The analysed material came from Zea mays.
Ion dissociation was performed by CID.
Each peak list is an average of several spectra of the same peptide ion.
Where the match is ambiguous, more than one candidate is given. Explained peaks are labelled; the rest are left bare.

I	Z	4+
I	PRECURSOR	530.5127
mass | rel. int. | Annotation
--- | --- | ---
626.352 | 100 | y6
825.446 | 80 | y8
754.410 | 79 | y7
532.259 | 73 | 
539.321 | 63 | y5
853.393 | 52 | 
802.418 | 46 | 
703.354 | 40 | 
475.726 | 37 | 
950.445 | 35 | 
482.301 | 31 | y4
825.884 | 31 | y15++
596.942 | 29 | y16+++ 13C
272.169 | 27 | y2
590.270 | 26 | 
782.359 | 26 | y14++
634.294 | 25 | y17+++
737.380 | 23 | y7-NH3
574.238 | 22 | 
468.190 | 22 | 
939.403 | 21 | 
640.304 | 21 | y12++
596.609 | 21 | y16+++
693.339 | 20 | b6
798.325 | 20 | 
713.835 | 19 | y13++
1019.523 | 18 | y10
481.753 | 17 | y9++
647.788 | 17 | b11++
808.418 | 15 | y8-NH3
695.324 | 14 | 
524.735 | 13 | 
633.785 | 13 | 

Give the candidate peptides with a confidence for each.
{"AFLHSHFMEGHAQSGPIPR": "high, 99%"}

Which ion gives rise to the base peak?
The m/z 626.352 peak is y6, meaning the last 6 residues (SGPIPR), charge 1+.

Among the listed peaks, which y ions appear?
y2, y4, y5, y6, y7, y8, y9, y10, y12, y13, y14, y15, y16 and y17.

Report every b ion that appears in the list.
b6 and b11.

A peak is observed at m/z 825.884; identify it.
That's y15++ at m/z 825.884, in other words the last 15 residues (SHFMEGHAQSGPIPR), charge 2+.